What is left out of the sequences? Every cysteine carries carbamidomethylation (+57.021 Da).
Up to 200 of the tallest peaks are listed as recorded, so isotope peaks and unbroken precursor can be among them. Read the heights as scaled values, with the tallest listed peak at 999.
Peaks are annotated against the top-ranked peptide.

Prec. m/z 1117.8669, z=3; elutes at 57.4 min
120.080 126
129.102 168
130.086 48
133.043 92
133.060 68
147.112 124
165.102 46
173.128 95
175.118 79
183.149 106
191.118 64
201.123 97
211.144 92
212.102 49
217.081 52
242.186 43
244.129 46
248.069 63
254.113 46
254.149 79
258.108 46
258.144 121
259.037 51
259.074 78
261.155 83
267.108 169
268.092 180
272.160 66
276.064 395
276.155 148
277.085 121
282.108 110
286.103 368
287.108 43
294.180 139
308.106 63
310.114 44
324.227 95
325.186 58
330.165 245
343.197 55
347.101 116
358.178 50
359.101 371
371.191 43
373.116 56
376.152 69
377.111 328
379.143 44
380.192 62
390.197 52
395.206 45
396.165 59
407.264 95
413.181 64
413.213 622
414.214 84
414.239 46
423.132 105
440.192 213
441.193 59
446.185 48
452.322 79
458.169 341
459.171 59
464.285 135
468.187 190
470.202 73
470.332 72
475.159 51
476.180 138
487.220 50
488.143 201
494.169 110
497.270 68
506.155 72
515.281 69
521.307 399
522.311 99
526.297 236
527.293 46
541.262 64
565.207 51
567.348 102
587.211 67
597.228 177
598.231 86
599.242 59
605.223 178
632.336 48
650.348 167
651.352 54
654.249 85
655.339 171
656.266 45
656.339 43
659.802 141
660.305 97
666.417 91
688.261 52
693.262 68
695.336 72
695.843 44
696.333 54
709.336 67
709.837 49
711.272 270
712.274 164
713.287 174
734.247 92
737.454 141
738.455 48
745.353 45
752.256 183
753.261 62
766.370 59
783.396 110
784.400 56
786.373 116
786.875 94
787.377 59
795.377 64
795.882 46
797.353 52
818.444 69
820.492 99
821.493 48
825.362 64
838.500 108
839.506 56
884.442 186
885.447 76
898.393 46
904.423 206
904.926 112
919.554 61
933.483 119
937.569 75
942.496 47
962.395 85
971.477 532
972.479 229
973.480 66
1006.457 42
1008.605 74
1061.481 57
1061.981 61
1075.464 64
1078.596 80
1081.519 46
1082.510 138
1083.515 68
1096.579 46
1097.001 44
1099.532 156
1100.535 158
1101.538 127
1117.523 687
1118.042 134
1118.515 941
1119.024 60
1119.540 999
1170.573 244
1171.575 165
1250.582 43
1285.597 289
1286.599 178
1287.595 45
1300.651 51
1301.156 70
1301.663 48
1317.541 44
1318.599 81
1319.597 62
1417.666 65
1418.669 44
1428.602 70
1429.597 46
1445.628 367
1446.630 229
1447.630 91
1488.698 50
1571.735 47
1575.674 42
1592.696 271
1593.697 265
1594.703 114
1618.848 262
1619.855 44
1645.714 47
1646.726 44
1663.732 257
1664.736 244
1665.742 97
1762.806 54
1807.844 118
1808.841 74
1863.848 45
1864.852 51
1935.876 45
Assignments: imm(F) (120.080), y1-H2O (129.102), y1-NH3 (130.086), imm(C(cam)) (133.043), y1 (147.112), internal TV-CO (173.128), internal PI-CO (183.149), internal TV (201.123), internal PI (211.144), internal LK (242.186), internal KD (244.129), a2 (248.069), internal VAT-H2O (254.149), internal QE (258.108), y2-H2O (258.144), internal EM(ox)-H2O (259.074), internal HE (267.108), internal VAT (272.160), b2 (276.064), y2 (276.155), internal EM(ox) (277.085), internal FC (308.106), internal PIL (324.227), internal TVE (330.165), internal KDV (343.197), internal CDA (347.101), internal M(ox)PI (358.178), b3-H2O (359.101), internal QEI (371.191), internal VEM(ox) (376.152), b3 (377.111), internal AFC (379.143), internal EIH (380.192), y3-H2O (395.206), y3 (413.213), y3 13C (414.214), internal FCD (423.132), internal STQE (446.185), internal PILK (452.322), b4-H2O (458.169), b4-H2O 13C (459.171), internal CDAQ (475.159), b4 (476.180), internal EM(ox)PI (487.220), internal AFCD (494.169), y4 (526.297), y9-H2O++ (541.262), internal PILKD (567.348), b5-H2O (587.211), b5 (605.223), y5 (655.339), y5 13C (656.339), b11++ (659.802), b11++ 13C (660.305), internal PILKDV (666.417), b6-CH4SO (688.261), b12++ (709.336), b12++ 13C (709.837), b6-H2O (734.247), b6 (752.256), b6 13C (753.261), y6-NH3 (766.370), y6 (783.396), y6 13C (784.400), b14-H2O++ (786.373), b14-H2O++ 13C (786.875), b14-H2O++ 13C2 (787.377), b14++ (795.377), b14++ 13C (795.882), y7 (884.442), y7 13C (885.447), b8-CH4SO (898.393), b8 (962.395), y8 (971.477), y8 13C (972.479), y8 13C2 (973.480), y9-H2O (1081.519), y9-NH3 (1082.510), y9-NH3 13C (1083.515), y9 (1099.532), y9 13C (1100.535), y9 13C2 (1101.538), y10 (1170.573), y10 13C (1171.575), y11 (1285.597), y11 13C (1286.599), y11 13C2 (1287.595), y23++ (1300.651), y23++ 13C (1301.156), y23++ 13C2 (1301.663), b11 (1318.599), b11 13C (1319.597), b12 (1417.666), b12 13C (1418.669), y12-NH3 (1428.602), y12-NH3 13C (1429.597), y12 (1445.628), y12 13C (1446.630), y12 13C2 (1447.630), b13 (1488.698), b14-H2O (1571.735), y13-NH3 (1575.674), y13 (1592.696), y13 13C (1593.697), y13 13C2 (1594.703), y14-H2O (1645.714), y14-H2O 13C (1646.726), y14 (1663.732), y14 13C (1664.736), y14 13C2 (1665.742), y15 (1762.806), y16 (1863.848), y16 13C (1864.852)
Possible identities:
* DCTVEM(ox)PILKDVATVAFCDAQSTQEIHEK | 0.90
Calculated mass: 3350.5469 Da | Mass error: +9.5 ppm | Explained intensity: 57% | Bonds covered: 24 of 28 | Observed mass: 3350.579 Da | Residues the ladder does not order: D1-C2, P7-I8, L9-D11

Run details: Organism: Homo sapiens. The sample: clinical group: histologically normal; time: fetal; material: testis; extract: basic reversed-phase peptide fractionation; method: basic reversed-phase fractionation, LTQ Orbitrap Elite; fraction: 27. The digesting enzyme was trypsin. Fragmentation: HCD.